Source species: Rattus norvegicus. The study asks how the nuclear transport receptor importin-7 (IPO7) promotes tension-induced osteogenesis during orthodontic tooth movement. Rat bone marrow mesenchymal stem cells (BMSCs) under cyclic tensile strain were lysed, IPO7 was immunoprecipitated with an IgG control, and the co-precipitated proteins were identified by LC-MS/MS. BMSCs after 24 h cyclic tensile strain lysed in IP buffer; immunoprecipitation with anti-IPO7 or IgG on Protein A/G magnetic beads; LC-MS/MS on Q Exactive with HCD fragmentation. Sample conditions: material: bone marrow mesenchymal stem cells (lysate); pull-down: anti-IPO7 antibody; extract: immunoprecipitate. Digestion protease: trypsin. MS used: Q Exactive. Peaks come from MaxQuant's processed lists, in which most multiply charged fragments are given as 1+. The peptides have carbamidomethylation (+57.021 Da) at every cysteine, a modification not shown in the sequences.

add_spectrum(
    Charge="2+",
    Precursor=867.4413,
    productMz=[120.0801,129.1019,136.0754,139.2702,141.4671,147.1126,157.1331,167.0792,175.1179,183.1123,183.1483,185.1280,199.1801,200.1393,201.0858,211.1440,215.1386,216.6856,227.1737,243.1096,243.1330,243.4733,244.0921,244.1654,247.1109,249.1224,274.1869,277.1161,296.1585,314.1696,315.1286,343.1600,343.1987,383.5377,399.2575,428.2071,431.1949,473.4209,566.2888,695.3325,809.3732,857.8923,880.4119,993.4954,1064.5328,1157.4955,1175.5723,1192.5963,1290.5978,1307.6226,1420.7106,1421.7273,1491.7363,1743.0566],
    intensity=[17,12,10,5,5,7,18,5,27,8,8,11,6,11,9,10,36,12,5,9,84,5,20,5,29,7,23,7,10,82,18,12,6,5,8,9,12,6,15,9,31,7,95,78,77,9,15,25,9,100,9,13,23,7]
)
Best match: IEAIN[Deamidated]QAIANEYEVR (0.99)
PTMs: deamidation on N5 | Molecular formula: C75H120N20O27 | Calculated monoisotopic mass: 1732.8632 Da | Precursor error: +2.8 ppm | Explained intensity: 76% | Backbone bonds with an ion: 12 of 14 | Protein: Protein FAM98A (Fam98a, Q5FWT1) | Species: Rattus norvegicus
Annotated peaks:
mz,ion
136.0754,immonium Y
157.1331,internal AI-CO
175.1179,y1+
185.1280,internal AI
201.0858,internal EA
215.1386,a2+
243.1330,b2+
244.0921,internal N[Deamidated]Q
274.1869,y2+
296.1585,b3-H2O+
314.1696,b3+
315.1286,internal N[Deamidated]QA
566.2888,y4+
695.3325,y5+
809.3732,y6+
880.4119,y7+
993.4954,y8+
1064.5328,y9+
1175.5723,y10-NH3+
1192.5963,y10+
1290.5978,y11-NH3+
1307.6226,y11+
1420.7106,y12+
1491.7363,y13+